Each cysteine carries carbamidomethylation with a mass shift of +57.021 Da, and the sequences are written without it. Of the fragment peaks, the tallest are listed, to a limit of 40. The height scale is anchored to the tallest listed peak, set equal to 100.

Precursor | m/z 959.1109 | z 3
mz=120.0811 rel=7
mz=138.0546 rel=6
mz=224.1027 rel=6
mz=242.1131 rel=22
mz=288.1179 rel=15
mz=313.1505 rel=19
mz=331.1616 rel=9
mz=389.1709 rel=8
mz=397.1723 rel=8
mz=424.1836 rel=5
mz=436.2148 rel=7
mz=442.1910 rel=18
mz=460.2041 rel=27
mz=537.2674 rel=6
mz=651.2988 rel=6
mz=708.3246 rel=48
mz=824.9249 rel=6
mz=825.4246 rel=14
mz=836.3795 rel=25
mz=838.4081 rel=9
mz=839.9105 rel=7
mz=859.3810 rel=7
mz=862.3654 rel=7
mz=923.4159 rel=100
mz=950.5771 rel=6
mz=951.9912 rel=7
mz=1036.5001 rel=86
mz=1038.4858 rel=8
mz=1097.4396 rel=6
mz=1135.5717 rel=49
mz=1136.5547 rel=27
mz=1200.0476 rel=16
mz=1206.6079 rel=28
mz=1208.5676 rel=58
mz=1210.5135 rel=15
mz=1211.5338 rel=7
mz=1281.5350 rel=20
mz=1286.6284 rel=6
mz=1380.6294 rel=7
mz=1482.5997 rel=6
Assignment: ATSAEPGSSNHTNMGNLAVLSQGNTSSSR
Confidence: strong, 90%
Not ruled out: none found
Modified residues: none; Formula: C113H187N39O47S; Precursor error: -1.9 ppm; Share of listed intensity explained: 74%; Bond coverage: 11 of 28; Taxon: Homo sapiens; Residues the ladder does not order: A1-A4, P6-L17, S26-R29
Peak annotations:
mz=120.0811 rel=7 label=n/a
mz=138.0546 rel=6 label=n/a
mz=224.1027 rel=6 label=n/a
mz=242.1131 rel=22 label=b3-H2O
mz=288.1179 rel=15 label=internal-SAE
mz=313.1505 rel=19 label=b4-H2O
mz=331.1616 rel=9 label=b4
mz=389.1709 rel=8 label=n/a
mz=397.1723 rel=8 label=n/a
mz=424.1836 rel=5 label=n/a
mz=436.2148 rel=7 label=y4
mz=442.1910 rel=18 label=b5-H2O
mz=460.2041 rel=27 label=b5
mz=537.2674 rel=6 label=y5
mz=651.2988 rel=6 label=y6
mz=708.3246 rel=48 label=y7
mz=824.9249 rel=6 label=n/a
mz=825.4246 rel=14 label=n/a
mz=836.3795 rel=25 label=y8
mz=838.4081 rel=9 label=n/a
mz=839.9105 rel=7 label=n/a
mz=859.3810 rel=7 label=n/a
mz=862.3654 rel=7 label=b18-NH3^2
mz=923.4159 rel=100 label=y9
mz=950.5771 rel=6 label=n/a
mz=951.9912 rel=7 label=n/a
mz=1036.5001 rel=86 label=y10
mz=1038.4858 rel=8 label=n/a
mz=1097.4396 rel=6 label=n/a
mz=1135.5717 rel=49 label=y11
mz=1136.5547 rel=27 label=n/a
mz=1200.0476 rel=16 label=y24-NH3^2
mz=1206.6079 rel=28 label=y12
mz=1208.5676 rel=58 label=y24^2
mz=1210.5135 rel=15 label=n/a
mz=1211.5338 rel=7 label=n/a
mz=1281.5350 rel=20 label=n/a
mz=1286.6284 rel=6 label=n/a
mz=1380.6294 rel=7 label=n/a
mz=1482.5997 rel=6 label=n/a

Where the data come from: Taxon: Homo sapiens. Sample details: material: cultured cells; method: SILAC triplex (light, medium, heavy), Q Exactive HCD DDA; mixed cell types: embryonic stem cells, embryonic stem cell-derived MSC, bone marrow-derived MSC; extract: nuclear protein fraction; fraction: 8. The method of fragmentation was HCD.